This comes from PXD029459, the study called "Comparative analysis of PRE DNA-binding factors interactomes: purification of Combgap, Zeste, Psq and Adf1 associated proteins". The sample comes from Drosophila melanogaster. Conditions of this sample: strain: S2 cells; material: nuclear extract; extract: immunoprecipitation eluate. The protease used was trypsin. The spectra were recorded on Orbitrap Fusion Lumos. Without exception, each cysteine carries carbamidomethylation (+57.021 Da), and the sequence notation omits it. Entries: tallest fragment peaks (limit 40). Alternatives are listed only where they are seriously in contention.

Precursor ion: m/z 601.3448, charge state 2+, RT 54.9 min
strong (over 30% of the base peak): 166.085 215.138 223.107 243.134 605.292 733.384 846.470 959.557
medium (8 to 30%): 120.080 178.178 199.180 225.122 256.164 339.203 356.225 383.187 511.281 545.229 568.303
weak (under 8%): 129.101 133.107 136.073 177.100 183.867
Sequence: ELIIKPVGEGF
Est. probability: 99%
Chemical formula: C57H92N12O16
Intensity explained: 77%
Bond coverage: 6 of 10
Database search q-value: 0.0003
Protein match: GH01837p (FOHSDR, Q9VDC0)
Position in protein: 240-250
Taxon: Drosophila melanogaster
Neutral mass: 1200.675 Da
What each peak is: 120.080: F immonium, 166.085: y1+, 215.138: a2+, 223.107: y2+, 225.122: b2-H2O+, 243.134: b2+, 605.292: y6+, 733.384: y7+, 846.470: y8+, 959.557: y9+